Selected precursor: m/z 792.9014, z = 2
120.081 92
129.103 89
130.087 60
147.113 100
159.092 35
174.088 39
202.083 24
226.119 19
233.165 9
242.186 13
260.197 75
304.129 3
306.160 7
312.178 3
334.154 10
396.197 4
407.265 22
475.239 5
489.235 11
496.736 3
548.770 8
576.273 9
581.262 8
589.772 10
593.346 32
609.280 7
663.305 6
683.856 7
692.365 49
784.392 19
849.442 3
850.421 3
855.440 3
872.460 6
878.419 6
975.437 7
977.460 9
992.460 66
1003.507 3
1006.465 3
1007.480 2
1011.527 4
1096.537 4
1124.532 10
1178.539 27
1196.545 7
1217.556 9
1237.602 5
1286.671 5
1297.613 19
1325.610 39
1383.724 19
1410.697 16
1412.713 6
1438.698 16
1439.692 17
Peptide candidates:
* NSPQFRFDWFLK: very strong, 99%
Chemical formula: C77H105N19O18; Mass error: -0.2 ppm; Explained intensity: 87%; Bond coverage: 7 of 11
Matched peaks: 120.08 = imm(F), 129.10 = y1-H2O, 130.09 = y1-NH3, 147.11 = y1, 159.09 = imm(W), 174.09 = a2, 202.08 = b2, 226.12 = int(PQ), 242.19 = y2-H2O, 260.20 = y2, 306.16 = int(WF-CO), 334.15 = int(WF), 407.27 = y3, 496.74 = b8++, 581.26 = b9-NH3++, 589.77 = b9++, 593.35 = y4, 663.31 = b10++, 683.86 = y10-NH3++, 692.37 = y10++, 784.39 = prec-NH3++, 855.44 = y6, 975.44 = b8-NH3, 992.46 = b8, 1178.54 = b9, 1286.67 = y9, 1297.61 = a10, 1325.61 = b10, 1383.72 = y10, 1410.70 = a11, 1438.70 = b11, 1439.69 = b11 iso1

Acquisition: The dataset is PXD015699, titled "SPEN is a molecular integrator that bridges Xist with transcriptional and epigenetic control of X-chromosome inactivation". The analysed material came from Mus musculus. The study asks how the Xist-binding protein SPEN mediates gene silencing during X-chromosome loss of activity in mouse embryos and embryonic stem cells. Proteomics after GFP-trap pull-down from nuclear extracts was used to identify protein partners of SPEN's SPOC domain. Recorded for this sample: material: nuclear extract; extract: GFP-trap immunoprecipitate. Digestion protease: trypsin. Instrument: Q Exactive HF-X; fragmentation: HCD.